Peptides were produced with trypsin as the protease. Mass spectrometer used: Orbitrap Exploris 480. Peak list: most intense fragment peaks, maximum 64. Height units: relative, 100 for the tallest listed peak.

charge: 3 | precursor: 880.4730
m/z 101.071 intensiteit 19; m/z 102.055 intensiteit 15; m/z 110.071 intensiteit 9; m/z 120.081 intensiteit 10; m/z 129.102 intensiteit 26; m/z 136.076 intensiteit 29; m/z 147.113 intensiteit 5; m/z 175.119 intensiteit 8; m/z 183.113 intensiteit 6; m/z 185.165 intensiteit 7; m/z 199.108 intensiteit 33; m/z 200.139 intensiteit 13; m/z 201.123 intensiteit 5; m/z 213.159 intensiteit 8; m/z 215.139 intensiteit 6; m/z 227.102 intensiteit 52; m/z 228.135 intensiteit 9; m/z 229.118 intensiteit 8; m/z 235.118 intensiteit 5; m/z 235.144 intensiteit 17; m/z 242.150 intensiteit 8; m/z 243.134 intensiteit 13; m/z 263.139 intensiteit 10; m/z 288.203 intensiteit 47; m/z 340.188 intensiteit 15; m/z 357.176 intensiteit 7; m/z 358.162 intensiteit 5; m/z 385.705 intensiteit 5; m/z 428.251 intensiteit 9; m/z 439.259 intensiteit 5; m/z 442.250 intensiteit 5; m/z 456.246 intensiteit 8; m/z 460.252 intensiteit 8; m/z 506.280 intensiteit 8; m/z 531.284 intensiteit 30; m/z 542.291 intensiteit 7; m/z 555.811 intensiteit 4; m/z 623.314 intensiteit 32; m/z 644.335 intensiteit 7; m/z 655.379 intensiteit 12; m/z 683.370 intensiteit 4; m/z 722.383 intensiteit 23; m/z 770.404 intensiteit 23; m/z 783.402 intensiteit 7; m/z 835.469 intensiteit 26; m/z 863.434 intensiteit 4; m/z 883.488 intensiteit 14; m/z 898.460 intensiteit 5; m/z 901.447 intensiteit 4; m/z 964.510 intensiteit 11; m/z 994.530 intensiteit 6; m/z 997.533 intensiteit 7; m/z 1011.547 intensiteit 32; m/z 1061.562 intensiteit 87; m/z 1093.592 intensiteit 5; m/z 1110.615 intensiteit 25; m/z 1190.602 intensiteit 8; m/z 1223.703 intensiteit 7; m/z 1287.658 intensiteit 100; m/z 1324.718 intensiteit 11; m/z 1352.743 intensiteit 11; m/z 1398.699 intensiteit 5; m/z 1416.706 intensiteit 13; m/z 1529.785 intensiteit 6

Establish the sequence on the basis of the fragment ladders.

Since the precursor at m/z 880.4730 has charge 3+, its neutral mass is 2638.397 Da.

Series: y; read from: C-terminus; start: water plus a proton (19.018):
y1 175.119: +156.101 = R
y2 288.203: +113.084 = L/I
y4 460.252: +172.049 = a gap that may be D + G (this step gives no order)
y5 623.314: +163.062 = Y
y6 722.383: +99.069 = V
y7 835.469: +113.086 = L/I
y8 964.510: +129.041 = E
y9 1061.562: +97.052 = P
y10 1190.602: +129.040 = E
y11 1287.658: +97.056 = P
y12 1416.706: +129.048 = E
y13 1529.785: +113.079 = L/I
End of the y ladder to MH+: 1109.62 = a stretch of undetermined residues

b ladder, starting at 1.007 for a proton, read from the N-terminus:
b ion 428.251: +427.244 = a stretch of undetermined residues
b ion 542.291: +114.040 = N
b ion 655.379: +113.088 = L/I
b ion 770.404: +115.025 = D
b ion 883.488: +113.084 = L/I
b ion 1011.547: +128.059 = Q
b ion 1110.615: +99.068 = V
b ion 1223.703: +113.088 = L/I
b ion 1352.743: +129.040 = E

Together the steps give <gap 427.244>NLDLQVLEPEPELVY<gap 172.049>LR, with each open stretch written as its mass. L = Leu or Ile.

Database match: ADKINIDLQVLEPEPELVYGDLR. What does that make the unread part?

ADKI accounts for the 427.244 gap (calc. 427.243).
GD accounts for the 172.049 gap (calc. 172.048).
The whole peptide comes to 2638.385 Da, against 2638.397 measured.

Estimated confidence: high, 98%
Peak annotations: 101.071 imm(Q); 102.055 imm(E); 136.076 imm(Y); 175.119 y(1); 185.165 internal VL-28; 199.108 internal EP-28; 200.139 internal IN-28; 201.123 internal ID-28; 213.159 internal VL; 215.139 internal LE-28; 227.102 internal EP; 228.135 internal IN; 229.118 internal ID; 242.150 internal LQ; 243.134 internal LE; 263.139 b(5)-17^2; 288.203 y(2); 340.188 internal LEP; 357.176 internal DLQ; 385.705 b(7)^2; 428.251 b(4); 442.250 b(8)^2; 456.246 internal INID; 460.252 y(4); 506.280 b(9)^2; 531.284 y(9)^2; 542.291 b(5); 555.811 b(10)^2; 623.314 y(5); 644.335 y(11)^2; 655.379 b(6); 722.383 y(6); 770.404 b(7); 835.469 y(7); 883.488 b(8); 964.510 y(8); 994.530 b(9)-17; 1011.547 b(9); 1061.562 y(9); 1093.592 b(10)-17; 1110.615 b(10); 1190.602 y(10); 1223.703 b(11); 1287.658 y(11); 1352.743 b(12); 1398.699 y(12)-18; 1416.706 y(12); 1529.785 y(13)